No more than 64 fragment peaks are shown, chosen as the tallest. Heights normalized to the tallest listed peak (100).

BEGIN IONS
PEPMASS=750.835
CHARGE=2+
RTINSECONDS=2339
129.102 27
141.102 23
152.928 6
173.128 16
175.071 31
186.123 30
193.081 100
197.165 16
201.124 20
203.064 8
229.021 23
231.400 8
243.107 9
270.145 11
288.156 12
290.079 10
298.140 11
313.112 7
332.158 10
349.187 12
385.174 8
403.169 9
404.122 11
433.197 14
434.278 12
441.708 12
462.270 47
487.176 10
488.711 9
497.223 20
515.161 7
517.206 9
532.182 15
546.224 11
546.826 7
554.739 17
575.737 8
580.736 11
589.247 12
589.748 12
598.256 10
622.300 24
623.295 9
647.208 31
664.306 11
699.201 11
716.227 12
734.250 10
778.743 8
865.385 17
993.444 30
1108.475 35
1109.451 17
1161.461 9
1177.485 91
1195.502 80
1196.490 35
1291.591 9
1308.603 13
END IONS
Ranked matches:
- [Carbamidomethyl]-KYIC[Carbamidomethyl]ENQDSISS 60%
- K[Carbamidomethyl]YIC[Carbamidomethyl]ENQDSISS 30%
Taxon: Homo sapiens | Measured neutral mass: 1499.655 Da
Peak identities for the first candidate:
- 193.08: y2
- 186.12: b1
- 349.19: b2
- 462.27: b3
- 622.30: b4
- 865.39: b6
- 433.20: b6(2+)
- 993.44: b7
- 497.22: b7(2+)
- 1108.48: b8
- 554.74: b8(2+)
- 1195.50: b9
- 598.26: b9(2+)
- 175.07: y2-H2O
- 288.16: y3-H2O
- 332.16: b2-NH3
- 488.71: b7-NH3(2+)
- 546.22: b8-NH3(2+)
- 1177.49: b9-H2O
- 589.25: b9-H2O(2+)
- 434.28: a3
- 173.13: internal SI-CO
- 201.12: internal SI
- 203.06: internal DS
- 243.11: internal NQ
- 290.08: internal C[Carbamidomethyl]E
- 404.12: internal C[Carbamidomethyl]EN
- 487.18: internal ENQD
- 517.21: internal IC[Carbamidomethyl]EN
- 532.18: internal C[Carbamidomethyl]ENQ
- 589.75: b9-H2O(2+) iso1

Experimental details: Sample organism: Homo sapiens. Conditions of this sample: material: frontal cortex; clinical group: Alzheimer's disease. enzyme=Lys-N. Mass spectrometer Orbitrap Eclipse, fragmentation HCD.